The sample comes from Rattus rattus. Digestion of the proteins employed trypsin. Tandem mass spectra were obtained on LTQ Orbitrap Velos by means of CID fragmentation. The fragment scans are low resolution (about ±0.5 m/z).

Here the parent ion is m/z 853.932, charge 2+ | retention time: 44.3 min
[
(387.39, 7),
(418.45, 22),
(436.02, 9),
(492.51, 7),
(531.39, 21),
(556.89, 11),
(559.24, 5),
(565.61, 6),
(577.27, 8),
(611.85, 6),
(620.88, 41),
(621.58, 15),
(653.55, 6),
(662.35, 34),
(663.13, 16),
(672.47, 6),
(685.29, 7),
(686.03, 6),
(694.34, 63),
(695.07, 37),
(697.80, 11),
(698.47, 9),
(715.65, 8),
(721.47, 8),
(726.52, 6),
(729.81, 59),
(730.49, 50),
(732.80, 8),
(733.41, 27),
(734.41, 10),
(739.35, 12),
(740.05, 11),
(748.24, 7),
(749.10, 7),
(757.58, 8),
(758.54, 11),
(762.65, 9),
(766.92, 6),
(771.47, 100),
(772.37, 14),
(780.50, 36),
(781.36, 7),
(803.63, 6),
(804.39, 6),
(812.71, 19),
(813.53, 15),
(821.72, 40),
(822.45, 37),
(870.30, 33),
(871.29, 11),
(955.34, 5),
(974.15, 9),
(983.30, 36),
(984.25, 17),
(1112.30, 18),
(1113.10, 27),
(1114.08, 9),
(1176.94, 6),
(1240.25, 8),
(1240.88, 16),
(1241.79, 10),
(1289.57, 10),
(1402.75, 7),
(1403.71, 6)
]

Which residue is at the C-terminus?
Glutamate, written E.

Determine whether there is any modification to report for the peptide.
Yes, namely an iTRAQ 8-plex tag on the N-terminus and oxidation on M9.

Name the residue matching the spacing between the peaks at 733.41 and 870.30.
The interval measures 136.89 and matches histidine (H), residue mass 137.06.

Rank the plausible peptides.
(itraq8)-LLSDHIEQM(ox)ATE - 99%

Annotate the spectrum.
694.34	b9^2
729.81	b10^2
620.88	b8^2
780.50	b11^2
870.30	b5
733.41	b4
418.45	b1
531.39	b2
1240.88	b8
871.29	b5 M+1
556.89	b7^2
1289.57	y11
1241.79	b8 M+1
734.41	b4 M+1
577.27	y5-H2O